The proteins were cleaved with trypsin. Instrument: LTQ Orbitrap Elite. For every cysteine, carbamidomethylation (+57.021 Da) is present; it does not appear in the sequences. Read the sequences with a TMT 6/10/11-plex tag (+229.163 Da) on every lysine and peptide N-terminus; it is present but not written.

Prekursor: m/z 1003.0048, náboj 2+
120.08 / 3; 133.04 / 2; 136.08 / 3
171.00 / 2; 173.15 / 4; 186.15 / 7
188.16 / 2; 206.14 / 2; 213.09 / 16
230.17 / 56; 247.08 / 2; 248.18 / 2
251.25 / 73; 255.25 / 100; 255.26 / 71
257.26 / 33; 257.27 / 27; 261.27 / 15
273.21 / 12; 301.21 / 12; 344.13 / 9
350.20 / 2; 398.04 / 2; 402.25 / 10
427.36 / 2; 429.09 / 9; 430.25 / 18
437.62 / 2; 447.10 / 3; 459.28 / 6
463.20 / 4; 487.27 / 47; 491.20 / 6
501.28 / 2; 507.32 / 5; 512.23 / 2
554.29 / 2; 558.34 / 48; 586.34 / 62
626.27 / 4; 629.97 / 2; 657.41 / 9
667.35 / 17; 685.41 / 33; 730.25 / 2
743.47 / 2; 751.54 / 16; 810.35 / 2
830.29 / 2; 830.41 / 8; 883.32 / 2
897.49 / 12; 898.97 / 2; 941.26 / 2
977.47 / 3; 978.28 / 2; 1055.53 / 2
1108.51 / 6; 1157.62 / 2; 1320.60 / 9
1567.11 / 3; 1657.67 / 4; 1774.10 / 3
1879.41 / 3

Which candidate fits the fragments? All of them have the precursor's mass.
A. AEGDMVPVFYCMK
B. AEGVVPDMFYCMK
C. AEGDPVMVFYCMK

Answer: B

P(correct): 99%
Peak annotations: 586.34 (b(4)) | 230.17 (intact tag) | 558.34 (a(4)) | 487.27 (b(3)) | 685.41 (b(5)) | 430.25 (b(2)) | 667.35 (y(3)) | 897.49 (b(7)) | 273.21 (a(1)) | 301.21 (b(1)) | 402.25 (a(2)) | 344.13 (internal-PDM) | 1320.60 (y(8)) | 657.41 (a(5)) | 830.41 (y(4)) | 491.20 (internal-PDMF) | 459.28 (a(3)) | 1108.51 (y(6)) | 507.32 (y(2)) | 120.08 (imm F) | 136.08 (imm Y) | 977.47 (y(5)) | 133.04 (imm C(cam))